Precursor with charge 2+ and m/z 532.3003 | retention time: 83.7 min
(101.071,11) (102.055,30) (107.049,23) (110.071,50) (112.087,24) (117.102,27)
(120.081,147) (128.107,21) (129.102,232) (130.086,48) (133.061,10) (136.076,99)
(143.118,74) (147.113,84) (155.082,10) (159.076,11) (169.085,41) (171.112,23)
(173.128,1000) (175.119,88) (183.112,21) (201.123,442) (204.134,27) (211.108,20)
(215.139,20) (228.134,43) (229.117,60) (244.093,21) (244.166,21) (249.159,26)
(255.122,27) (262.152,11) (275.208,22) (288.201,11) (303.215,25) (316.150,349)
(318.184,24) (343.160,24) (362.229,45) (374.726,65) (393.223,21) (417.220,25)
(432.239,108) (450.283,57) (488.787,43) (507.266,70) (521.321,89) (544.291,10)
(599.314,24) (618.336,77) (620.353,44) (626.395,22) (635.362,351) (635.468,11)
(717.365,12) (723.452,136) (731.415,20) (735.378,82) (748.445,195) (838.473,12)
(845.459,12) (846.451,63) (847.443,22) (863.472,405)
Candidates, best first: {"SLDINAFRK": 0.99}
Precursor mass error: +3.6 ppm; Share of listed intensity explained: 76%; Cleavages seen: 8 of 8; From protein: Stromal membrane-associated protein 2 (SMAP2, Q8WU79); Residues: 127-135; Protein's organism: Homo sapiens; Precursor neutral mass: 1062.586 Da; Residues the ladder does not order: none
Fragment annotation:
112.087 → immonium R-17
120.081 → immonium F
129.102 → y1-18
130.086 → y1-17
147.113 → y1
173.128 → a2
183.112 → b2-18
201.123 → b2
228.134 → internal IN
229.117 → internal LD
303.215 → y2
316.150 → b3
318.184 → y5(2+)
343.160 → internal DIN
374.726 → y6(2+)
432.239 → y7(2+)
450.283 → y3
488.787 → y8(2+)
521.321 → y4
618.336 → y5-17
635.362 → y5
731.415 → y6-17
748.445 → y6
845.459 → y7-18
846.451 → y7-17
863.472 → y7

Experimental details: The sample comes from Homo sapiens. Sample details: strain: primary erythroid progenitor (CFU-E) cells; material: whole cell lysate; clinical group: healthy donor; treatment: unstimulated, growth factor deprived; method: label-free LC-MS/MS, Q Exactive. Enzyme used for proteolysis: trypsin. The fragments were produced by HCD.